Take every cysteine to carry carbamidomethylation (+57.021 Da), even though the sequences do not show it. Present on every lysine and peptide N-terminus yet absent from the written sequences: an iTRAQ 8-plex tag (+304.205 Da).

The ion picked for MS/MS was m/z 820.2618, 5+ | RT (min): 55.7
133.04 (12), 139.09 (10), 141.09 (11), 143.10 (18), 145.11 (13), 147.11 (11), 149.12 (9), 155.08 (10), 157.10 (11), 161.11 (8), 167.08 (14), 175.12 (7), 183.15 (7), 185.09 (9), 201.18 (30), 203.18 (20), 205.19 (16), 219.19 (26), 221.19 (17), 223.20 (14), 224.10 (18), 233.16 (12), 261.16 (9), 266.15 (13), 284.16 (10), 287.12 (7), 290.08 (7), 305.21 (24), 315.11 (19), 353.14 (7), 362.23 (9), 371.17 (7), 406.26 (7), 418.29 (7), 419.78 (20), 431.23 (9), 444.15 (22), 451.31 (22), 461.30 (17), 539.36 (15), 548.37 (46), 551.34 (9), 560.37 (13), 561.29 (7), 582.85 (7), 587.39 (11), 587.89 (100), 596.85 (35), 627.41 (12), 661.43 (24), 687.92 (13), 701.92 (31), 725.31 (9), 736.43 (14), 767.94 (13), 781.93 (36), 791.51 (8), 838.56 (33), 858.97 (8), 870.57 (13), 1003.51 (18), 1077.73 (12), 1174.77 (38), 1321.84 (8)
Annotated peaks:
  451.31 y1
  548.37 y2
  539.36 y4^2
  1174.77 y5
  587.89 y5^2
  1321.84 y6
  661.43 y6^2
  791.51 y8^2
  406.26 b1
  838.56 b2
  419.78 b2^2
  596.85 b5^2
  701.92 b7^2
  781.93 b8^2
  858.97 b10^2
  1003.51 b12^2
  155.08 int PG
  157.10 int PS-CO
  167.08 int PS-H2O
  185.09 int PS
  233.16 int FI-CO
  261.16 int FI
  266.15 int PSV-H2O
  284.16 int PSV
  290.08 int CE
  315.11 int CPG
  371.17 int CPI
  431.23 int PSVF
  444.15 int PGCE
  627.41 int KPP
  725.31 int PPCPIC
  133.04 immonium C(cam)
Plausible peptides:
#1 TKPPCPICPGCEVAGPSVFIFPPKPK, 0.99
Modifications: only the fixed ones; Molecular formula: C160[13C]28H302N44[15N]4O46S3; Calculated mass: 4096.2751 Da; Mass error: -0.6 ppm; Matched intensity: 60%; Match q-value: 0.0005; Order not shown by the fragments: P3-C5, P6-I7, P9-G10, C11-E12, V13-V18, F19-I20, P23-K24

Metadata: Sample species: Sus scrofa domesticus. Recorded for this sample: run type: fraction series; strain: Duroc x Landrace x Large White crossbred; material: longissimus dorsi skeletal muscle; multiplexed diets: control (1.31% lysine), lysine deficiency (0.83% lysine), lysine rescue, pooled reference; fraction: 10. Enzyme used for proteolysis: trypsin. Fragment spectra were generated by HCD and measured on Orbitrap Fusion.